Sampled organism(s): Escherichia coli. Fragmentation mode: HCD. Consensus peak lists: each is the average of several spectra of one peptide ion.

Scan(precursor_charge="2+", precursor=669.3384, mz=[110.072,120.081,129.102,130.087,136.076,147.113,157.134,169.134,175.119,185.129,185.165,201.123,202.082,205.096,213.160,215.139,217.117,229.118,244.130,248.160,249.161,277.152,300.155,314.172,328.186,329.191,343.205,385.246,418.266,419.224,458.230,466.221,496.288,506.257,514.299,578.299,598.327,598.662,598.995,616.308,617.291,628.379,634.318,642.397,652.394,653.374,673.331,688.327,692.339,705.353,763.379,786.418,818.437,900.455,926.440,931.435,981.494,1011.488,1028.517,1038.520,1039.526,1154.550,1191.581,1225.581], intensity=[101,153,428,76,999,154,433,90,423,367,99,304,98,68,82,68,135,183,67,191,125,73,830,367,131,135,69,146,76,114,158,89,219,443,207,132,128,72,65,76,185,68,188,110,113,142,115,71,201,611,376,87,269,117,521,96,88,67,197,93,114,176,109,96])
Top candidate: LN(deam)AGYLAQSGNTK
How sure: secure
Formula: C57H92N16O21; Source protein: Uncharacterized protein YdiY (ydiY, P76206); Protein positions: 47-59; Residues whose order the peaks leave open: L1-N2, G10-N11
Peak labels: {"136.076": "Y immonium", "300.155": "b3", "705.353": "y7", "506.257": "y5", "157.134": "int LA-CO", "129.102": "y1-H2O", "185.129": "int LA", "201.123": "a2", "818.437": "y8", "248.160": "y2", "634.318": "y6", "617.291": "y6-NH3", "229.118": "b2", "147.113": "y1", "249.161": "int YL-CO", "1039.526": "y10 13C", "419.224": "y4", "1038.520": "y10", "981.494": "y9", "130.087": "y1-NH3", "277.152": "int YL", "688.327": "y7-NH3"}